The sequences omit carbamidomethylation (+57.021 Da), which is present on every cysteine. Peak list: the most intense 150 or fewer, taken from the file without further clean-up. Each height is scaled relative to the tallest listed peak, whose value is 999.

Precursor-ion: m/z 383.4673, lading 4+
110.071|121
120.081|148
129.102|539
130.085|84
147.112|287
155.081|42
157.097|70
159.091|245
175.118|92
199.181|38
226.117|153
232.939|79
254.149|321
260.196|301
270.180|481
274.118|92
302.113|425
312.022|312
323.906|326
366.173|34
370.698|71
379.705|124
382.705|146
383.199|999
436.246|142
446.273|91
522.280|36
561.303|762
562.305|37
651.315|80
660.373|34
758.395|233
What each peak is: 147.112 y1, 260.196 y2, 446.273 y3, 561.303 y4, 660.373 y5, 129.102 b2++, 758.395 b7, 379.705 b7++, 436.246 b8++, 130.085 y1-NH3, 370.698 b7-H2O++, 274.118 int(DW-CO), 302.113 int(DW), 159.091 W immonium, 562.305 y4 isotope
Plausible peptides:
* KKPSTSELVDWLK - almost certain
Modified residues: none; Calculated mass: 1529.8453 Da; Matched intensity: 50%; Bond coverage: 7 of 12; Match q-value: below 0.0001; Protein's organism: Pseudomonas putida; Measured neutral mass: 1529.840 Da

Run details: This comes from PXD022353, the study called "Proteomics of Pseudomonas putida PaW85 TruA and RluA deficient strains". The sample was obtained from Pseudomonas putida KT2440. The sample: strain: PaW85 (KT2440 isogenic); material: whole cells; genotype: rluA deletion; medium: M9 glucose + casamino acids; time: mid-log phase. Digestion of the proteins employed trypsin. Measured on LTQ Orbitrap XL.